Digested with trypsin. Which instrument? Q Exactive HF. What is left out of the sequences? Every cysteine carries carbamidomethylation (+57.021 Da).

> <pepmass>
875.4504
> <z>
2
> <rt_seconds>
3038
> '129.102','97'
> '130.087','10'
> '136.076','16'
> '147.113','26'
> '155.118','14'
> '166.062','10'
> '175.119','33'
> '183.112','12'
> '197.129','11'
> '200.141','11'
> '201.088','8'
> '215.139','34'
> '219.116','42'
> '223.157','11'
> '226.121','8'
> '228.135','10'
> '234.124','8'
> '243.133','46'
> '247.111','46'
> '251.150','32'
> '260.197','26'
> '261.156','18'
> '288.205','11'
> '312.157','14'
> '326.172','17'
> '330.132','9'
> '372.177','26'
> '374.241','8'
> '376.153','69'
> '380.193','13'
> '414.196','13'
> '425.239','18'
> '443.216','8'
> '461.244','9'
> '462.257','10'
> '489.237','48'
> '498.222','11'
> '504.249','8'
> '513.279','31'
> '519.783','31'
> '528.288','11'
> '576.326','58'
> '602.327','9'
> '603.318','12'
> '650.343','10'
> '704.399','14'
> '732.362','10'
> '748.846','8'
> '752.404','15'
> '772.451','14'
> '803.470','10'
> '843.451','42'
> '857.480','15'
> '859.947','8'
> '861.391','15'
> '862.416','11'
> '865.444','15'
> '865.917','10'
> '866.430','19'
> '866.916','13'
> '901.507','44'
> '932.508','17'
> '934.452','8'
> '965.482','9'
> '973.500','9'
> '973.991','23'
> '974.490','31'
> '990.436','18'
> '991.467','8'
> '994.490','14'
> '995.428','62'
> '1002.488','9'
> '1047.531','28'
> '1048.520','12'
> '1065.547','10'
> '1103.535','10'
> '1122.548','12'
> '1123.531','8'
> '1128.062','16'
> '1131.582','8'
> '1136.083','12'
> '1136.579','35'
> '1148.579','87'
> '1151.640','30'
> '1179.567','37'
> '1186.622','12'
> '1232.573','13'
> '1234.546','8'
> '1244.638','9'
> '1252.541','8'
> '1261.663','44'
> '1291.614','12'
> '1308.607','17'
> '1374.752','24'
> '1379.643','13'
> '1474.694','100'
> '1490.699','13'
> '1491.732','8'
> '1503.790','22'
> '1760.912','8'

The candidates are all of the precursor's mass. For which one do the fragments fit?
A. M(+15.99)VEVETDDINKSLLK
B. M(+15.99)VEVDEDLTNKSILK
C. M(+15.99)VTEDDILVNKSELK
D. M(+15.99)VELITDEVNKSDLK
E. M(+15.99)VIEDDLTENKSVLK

D. b and y ions matched to peaks: 8 for A, 8 for B, 6 for C, 17 for D and 8 for E.

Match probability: 0.99
Ion assignments:
129.10	y1-H2O
130.09	y1-NH3
147.11	y1
183.11	b2-CH4SO
219.12	a2
247.11	b2
260.20	y2
312.16	b3-CH4SO
376.15	b3
425.24	b4-CH4SO
461.24	a4
462.26	y4
489.24	b4
602.33	b5
704.40	y6
752.40	y13²⁺
803.47	y7
843.45	precursor-CH4SO²⁺
932.51	y8
1047.53	y9
1148.58	y10
1244.64	y11-NH3
1261.66	y11
1374.75	y12
1490.70	b13
1503.79	y13